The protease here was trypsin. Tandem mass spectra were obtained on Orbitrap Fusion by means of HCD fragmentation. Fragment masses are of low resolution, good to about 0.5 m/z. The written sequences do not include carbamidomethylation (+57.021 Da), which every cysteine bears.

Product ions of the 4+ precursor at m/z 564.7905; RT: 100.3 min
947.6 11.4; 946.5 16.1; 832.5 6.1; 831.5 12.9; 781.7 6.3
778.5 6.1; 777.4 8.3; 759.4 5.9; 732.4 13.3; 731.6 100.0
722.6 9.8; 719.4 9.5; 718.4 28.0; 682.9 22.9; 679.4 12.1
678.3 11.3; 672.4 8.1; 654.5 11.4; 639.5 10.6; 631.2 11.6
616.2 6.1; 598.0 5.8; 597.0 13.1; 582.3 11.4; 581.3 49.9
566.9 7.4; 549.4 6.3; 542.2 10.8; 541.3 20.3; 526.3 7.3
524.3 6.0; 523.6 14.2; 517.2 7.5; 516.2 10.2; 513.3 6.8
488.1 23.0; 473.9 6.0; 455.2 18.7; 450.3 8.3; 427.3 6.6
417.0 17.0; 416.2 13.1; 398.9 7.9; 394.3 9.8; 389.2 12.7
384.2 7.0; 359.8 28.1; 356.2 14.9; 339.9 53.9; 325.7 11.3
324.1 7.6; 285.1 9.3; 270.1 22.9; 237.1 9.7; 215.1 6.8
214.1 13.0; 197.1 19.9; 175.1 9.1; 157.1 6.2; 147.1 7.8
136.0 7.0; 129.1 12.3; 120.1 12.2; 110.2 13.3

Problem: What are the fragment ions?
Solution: 175.1 -> y1+ +R, 524.3 -> y4+ +FAM, 581.3 -> y5+ +G, 718.4 -> y6+ +H, 359.8 -> y6++, 831.5 -> y7+ +L, 946.5 -> y8+ +D, 473.9 -> y8++, 597.0 -> y10++ +FV, 654.5 -> y11++ +D, 682.9 -> y12++ +G, 731.6 -> y13++ +P, 488.1 -> y13+++, 566.9 -> y15+++ +HV, 639.5 -> y17+++ +AF, 157.1 -> y1-H2O+, 324.1 -> b3-NH3+, 394.3 -> b4-H2O+, 541.3 -> b5-H2O+, 678.3 -> b6-H2O+, 679.4 -> b6-NH3+, 339.9 -> b6-H2O++, 777.4 -> b7-H2O+, 214.1 -> a2+, 110.2 -> imm(H), 120.1 -> imm(F), 582.3 -> y5+ 13C, 719.4 -> y6+ 13C, 832.5 -> y7+ 13C, 947.6 -> y8+ 13C

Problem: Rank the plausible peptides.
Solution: QIVAFHVPGDFVDLHGFAMR - almost certain, 99%

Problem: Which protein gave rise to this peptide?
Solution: Crp/Fnr family transcriptional regulator (HLV41_00685, A0A7Y7UPV4, Sphingomonas sanguinis), residues 88 to 107 (other genes whose proteins hold it: 5).

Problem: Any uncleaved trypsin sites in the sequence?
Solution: No missed sites.

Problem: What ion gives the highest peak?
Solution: For m/z 731.6, the assignment is y13++: the last 13 residues (PGDFVDLHGFAMR), charge 2+.

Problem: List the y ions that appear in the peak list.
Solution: y1, y4, y5, y6, y7, y8, y10, y11, y12, y13, y15 and y17.